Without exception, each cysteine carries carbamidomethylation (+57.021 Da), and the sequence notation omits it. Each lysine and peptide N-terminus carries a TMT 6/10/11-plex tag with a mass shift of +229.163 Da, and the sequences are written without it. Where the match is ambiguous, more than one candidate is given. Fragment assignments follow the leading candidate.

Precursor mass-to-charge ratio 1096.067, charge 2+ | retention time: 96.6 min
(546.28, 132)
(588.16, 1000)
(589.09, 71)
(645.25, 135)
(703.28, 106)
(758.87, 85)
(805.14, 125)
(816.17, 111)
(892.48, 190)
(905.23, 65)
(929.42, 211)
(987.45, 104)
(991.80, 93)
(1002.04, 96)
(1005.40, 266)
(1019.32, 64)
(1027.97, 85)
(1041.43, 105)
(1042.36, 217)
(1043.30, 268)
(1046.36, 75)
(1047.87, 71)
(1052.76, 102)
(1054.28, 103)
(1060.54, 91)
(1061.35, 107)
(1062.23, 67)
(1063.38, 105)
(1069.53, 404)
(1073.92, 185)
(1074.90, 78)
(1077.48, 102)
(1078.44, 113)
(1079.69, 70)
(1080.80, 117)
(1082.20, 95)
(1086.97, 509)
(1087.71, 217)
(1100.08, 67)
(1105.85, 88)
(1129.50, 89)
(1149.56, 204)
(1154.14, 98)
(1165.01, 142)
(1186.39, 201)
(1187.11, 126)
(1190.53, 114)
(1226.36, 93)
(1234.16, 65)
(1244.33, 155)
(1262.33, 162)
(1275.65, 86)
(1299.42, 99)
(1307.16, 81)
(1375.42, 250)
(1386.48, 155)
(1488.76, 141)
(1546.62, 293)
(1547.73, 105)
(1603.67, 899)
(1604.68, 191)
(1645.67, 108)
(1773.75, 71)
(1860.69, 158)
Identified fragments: 588.16 -> y4 | 703.28 -> y5 | 816.17 -> y6 | 929.42 -> y7 | 1042.36 -> y8 | 1129.50 -> y9 | 1186.39 -> y10 | 1299.42 -> y11 | 1386.48 -> y12 | 1546.62 -> y13 | 1645.67 -> y14 | 1773.75 -> y15 | 1860.69 -> y16 | 546.28 -> b3 | 645.25 -> b4 | 805.14 -> b5 | 892.48 -> b6 | 1005.40 -> b7 | 1149.56 -> b9 | 1488.76 -> b12 | 1603.67 -> b13 | 987.45 -> b7-H2O | 1086.97 -> precursor-H2O++ | 589.09 -> y4 M+1 | 1547.73 -> y13 M+1 | 1604.68 -> b13 M+1
Leading candidate: TSQVCSLGSLLLDSYYR [0.99]
Chemical formula: C93[13C]4H156N23[15N]O31S
Calculated monoisotopic mass: 2190.1194 Da
Matched intensity: 57%
Backbone bonds with an ion: 13 of 16
Organism: Mus musculus
Precursor neutral mass: 2190.119 Da

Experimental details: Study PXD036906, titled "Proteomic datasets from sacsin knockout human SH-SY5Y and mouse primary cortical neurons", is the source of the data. The sample material stems from Mus musculus. Enzyme used for proteolysis: trypsin. Note that fragmentation was by CID. Expect fragment mass errors of up to 0.5 m/z.